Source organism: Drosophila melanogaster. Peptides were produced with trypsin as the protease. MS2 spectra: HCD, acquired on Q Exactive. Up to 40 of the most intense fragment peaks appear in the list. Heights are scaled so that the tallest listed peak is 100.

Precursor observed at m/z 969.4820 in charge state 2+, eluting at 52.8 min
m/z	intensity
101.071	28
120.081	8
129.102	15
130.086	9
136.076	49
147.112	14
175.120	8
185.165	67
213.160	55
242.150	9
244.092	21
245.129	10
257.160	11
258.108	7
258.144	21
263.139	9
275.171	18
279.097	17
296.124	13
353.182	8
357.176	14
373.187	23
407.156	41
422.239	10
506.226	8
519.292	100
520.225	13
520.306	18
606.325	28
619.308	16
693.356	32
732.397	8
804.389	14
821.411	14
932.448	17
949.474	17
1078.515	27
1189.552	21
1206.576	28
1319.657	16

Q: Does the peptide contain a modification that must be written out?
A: Modifications to report: none.

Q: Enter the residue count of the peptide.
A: A total of 16 residues.

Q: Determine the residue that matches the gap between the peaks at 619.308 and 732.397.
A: The gap is 113.089, which matches leucine or isoleucine (L/I), residue mass 113.084.

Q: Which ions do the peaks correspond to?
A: 101.071 -> immonium Q | 120.081 -> immonium F | 129.102 -> y1-H2O | 130.086 -> y1-NH3 | 136.076 -> immonium Y | 147.112 -> y1 | 185.165 -> a2 | 213.160 -> b2 | 242.150 -> int. QL | 244.092 -> int. DQ | 245.129 -> int. PF | 257.160 -> y2-H2O | 258.108 -> int. QE | 258.144 -> y2-NH3 | 263.139 -> int. VY | 275.171 -> y2 | 279.097 -> int. YD | 357.176 -> int. DQL | 373.187 -> int. PFQ | 407.156 -> int. YDQ | 422.239 -> y3 | 506.226 -> int. VYDQ | 519.292 -> y4 | 606.325 -> y5 | 619.308 -> b5 | 693.356 -> y6 | 732.397 -> b6 | 804.389 -> y7-NH3 | 821.411 -> y7 | 932.448 -> y8-NH3 | 949.474 -> y8 | 1078.515 -> y9 | 1189.552 -> y10-NH3 | 1206.576 -> y10 | 1319.657 -> y11

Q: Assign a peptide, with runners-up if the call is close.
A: IVYDQLQEQQSSPFQK
Chance of being right: 0.99
Lower-ranked matches: nothing close

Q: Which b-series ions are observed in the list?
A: b2, b5 and b6.

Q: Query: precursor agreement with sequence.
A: The calculated m/z equals 969.4838; accordingly, the error equals -1.9 ppm.

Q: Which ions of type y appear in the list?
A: y1, y2, y3, y4, y5, y6, y7, y8, y9, y10 and y11.